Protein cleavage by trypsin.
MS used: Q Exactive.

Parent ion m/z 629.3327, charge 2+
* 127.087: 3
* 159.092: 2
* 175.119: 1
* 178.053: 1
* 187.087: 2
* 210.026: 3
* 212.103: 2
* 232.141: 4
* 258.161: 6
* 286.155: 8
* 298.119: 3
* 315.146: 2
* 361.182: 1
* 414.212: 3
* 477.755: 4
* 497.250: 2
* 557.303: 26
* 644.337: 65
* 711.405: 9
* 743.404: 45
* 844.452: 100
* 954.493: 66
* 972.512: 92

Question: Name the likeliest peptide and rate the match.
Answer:
1. VWQTVSPVEGR (confidence 99%)

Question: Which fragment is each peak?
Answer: 159.092: immonium W, 175.119: y1, 232.141: y2, 258.161: a2, 286.155: b2, 315.146: int. WQ, 361.182: y3, 414.212: b3, 477.755: y9-18^2+, 497.250: b4-18, 557.303: y5, 644.337: y6, 743.404: y7, 844.452: y8, 954.493: y9-18, 972.512: y9

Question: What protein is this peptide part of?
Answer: Matrix-remodeling-associated protein 5 (MXRA5, Q9NR99), residues 1991 to 2001.

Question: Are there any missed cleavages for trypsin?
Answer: No missed cleavages.

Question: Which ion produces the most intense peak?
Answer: Peak m/z 844.452 -> y8: the last 8 residues (TVSPVEGR), charge 1+.

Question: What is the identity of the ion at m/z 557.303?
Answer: m/z 557.303 is y5: the last 5 residues (PVEGR), charge 1+.